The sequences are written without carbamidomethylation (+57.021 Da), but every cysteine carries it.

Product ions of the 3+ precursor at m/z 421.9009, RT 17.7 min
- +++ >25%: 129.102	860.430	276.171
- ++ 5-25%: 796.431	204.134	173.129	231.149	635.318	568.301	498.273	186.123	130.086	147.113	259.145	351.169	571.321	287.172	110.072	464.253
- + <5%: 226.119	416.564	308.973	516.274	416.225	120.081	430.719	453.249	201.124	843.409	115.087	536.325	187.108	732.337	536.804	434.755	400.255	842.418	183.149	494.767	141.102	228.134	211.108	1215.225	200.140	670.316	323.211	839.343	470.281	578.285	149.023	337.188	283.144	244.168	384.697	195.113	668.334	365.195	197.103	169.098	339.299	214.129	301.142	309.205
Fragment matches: 120.081 imm F | 129.102 y1-H2O | 130.086 y1-NH3 | 147.113 y1 | 186.123 y2-H2O | 187.108 y2-NH3 | 204.134 y2 | 259.145 b2-NH3 | 276.171 b2 | 287.172 y3-CH4SO | 351.169 y3 | 400.255 y4-CH4SO | 416.225 parent-NH3+++ | 416.564 parent-NH3+++ isotope | 430.719 y8++ | 464.253 y4 | 494.767 y9++ | 568.301 y10++ | 571.321 y6-CH4SO | 635.318 y6 | 796.431 y8-CH4SO | 843.409 y8-NH3 | 860.430 y8
Rank 1: KFKPQGNIM[Oxidation]GK (0.99)
Modified residues: oxidation on M9
Chemical formula: C56H94N16O15S
Precursor error: +0.3 ppm
Matched intensity: 76%
Protein match: Solute carrier family 15 member 1 (SLC15A1, P46059)
Organism: Homo sapiens
Neutral mass: 1262.681 Da
Order not fixed by the main ion series: P4-Q5, G6-N7

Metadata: Sample organism: Homo sapiens. Enzyme: trypsin. Spectra were acquired by HCD fragmentation.